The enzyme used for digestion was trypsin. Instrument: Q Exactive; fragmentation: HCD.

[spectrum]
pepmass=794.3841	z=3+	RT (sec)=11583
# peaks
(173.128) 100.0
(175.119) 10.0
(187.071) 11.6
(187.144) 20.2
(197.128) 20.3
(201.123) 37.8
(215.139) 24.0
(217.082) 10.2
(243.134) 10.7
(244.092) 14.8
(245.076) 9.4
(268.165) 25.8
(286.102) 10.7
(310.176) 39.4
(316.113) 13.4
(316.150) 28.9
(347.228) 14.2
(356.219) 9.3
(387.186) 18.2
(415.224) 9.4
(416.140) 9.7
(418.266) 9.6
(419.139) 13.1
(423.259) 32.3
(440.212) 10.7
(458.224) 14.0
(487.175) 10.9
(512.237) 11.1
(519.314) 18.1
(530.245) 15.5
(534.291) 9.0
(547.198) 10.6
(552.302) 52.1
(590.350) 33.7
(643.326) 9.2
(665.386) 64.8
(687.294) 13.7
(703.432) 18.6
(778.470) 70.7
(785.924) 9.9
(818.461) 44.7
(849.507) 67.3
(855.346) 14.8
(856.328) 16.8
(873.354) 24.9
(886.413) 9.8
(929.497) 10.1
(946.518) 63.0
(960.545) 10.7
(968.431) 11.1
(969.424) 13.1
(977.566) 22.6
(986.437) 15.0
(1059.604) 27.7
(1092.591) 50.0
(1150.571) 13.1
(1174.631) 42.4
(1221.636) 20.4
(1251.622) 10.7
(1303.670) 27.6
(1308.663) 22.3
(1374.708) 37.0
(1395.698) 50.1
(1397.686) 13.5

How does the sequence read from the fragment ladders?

With a charge of 3+, the precursor at m/z 794.3841 amounts to 2380.130 Da as a neutral molecule.

The y series is read from the C-terminus and starts from water plus a proton (19.018):
y2 310.176: +291.158 = a gap, perhaps K + Y
y3 423.259: +113.083 = L/I
y4 552.302: +129.043 = E
y5 665.386: +113.084 = L/I
y6 778.470: +113.084 = L/I
y7 849.507: +71.037 = A
y8 977.566: +128.059 = Q
y9 1092.591: +115.025 = D
y10 1221.636: +129.045 = E
y11 1308.663: +87.027 = S
y12 1395.698: +87.035 = S
Final y -> MH+: 985.44 = an open gap

We read the b series from the N-terminus, starting from a proton (1.007):
b2 201.123: +200.116 = a gap, perhaps L/I + S, or T + V
b3 316.150: +115.027 = D
b4 387.186: +71.036 = A
b5 458.224: +71.038 = A
b7 687.294: +229.070 = a gap, perhaps D + N
b 873.354: +186.060 = a gap, perhaps W, or A + D, or E + G
b 986.437: +113.083 = L/I

From these steps alone: [gap 200.116]DAA[gap 229.070][gap 186.060]LSSEDQALLEL[gap 291.158]. Read L as L or I.

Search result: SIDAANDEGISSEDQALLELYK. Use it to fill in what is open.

200.116 = SI (calculated 200.116)
229.070 = ND (calculated 229.070)
186.060 = EG (calculated 186.064)
291.158 = YK (calculated 291.158)
Whole peptide: calculated 2380.128 Da, measured 2380.130.

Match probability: 99%
Assignments:
173.128: a2
187.071: DA internal
201.123: b2
217.082: SE internal
243.134: LE internal
244.092: DQ internal
245.076: DE internal
310.176: y2
316.150: b3
356.219: LLE internal
387.186: b4
416.140: NDEG internal
419.139: SSED internal
423.259: y3
440.212: b5-H2O
458.224: b5
534.291: y4-H2O
552.302: y4
665.386: y5
687.294: b7
778.470: y6
849.507: y7
855.346: b9-H2O
856.328: b9-NH3
873.354: b9
960.545: y8-NH3
968.431: b10-H2O
977.566: y8
986.437: b10
1092.591: y9
1221.636: y10
1308.663: y11
1395.698: y12
Likely also present: LTAEDLQDIATASLK [z=2] - b2 215.139, y3 347.228, y4 418.266, y5 519.314, b5 530.245, y6 590.350, b6 643.326, y7 703.432, y8 818.461, b8 886.413, y9 946.518, y10 1059.604, y11 1174.631, y12 1303.670, y13 1374.708